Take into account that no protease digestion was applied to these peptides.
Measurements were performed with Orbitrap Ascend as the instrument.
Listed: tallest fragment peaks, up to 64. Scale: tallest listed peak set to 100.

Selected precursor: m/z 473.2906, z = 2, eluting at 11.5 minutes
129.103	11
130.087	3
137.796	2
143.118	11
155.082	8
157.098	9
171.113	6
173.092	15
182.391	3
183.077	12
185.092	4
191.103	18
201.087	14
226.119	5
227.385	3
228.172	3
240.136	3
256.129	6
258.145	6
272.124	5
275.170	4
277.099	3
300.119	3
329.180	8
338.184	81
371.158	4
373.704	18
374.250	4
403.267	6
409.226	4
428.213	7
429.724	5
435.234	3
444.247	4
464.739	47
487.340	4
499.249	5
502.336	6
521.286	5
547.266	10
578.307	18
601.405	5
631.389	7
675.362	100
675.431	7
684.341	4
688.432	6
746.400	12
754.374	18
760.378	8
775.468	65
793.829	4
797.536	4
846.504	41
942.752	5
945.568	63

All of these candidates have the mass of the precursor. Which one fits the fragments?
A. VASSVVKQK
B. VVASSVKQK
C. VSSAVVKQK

A (VASSVVKQK).

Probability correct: 0.99
Fragment ions:
y7	775.468
precursor	945.568
y8	846.504
a2	143.118
y1-H2O	129.103
b3	258.145
y4	502.336
y6	688.432
y3	403.267
b2	171.113
y5	601.405
y2	275.170
b5	444.247
y1-NH3	130.087
b3-H2O	240.136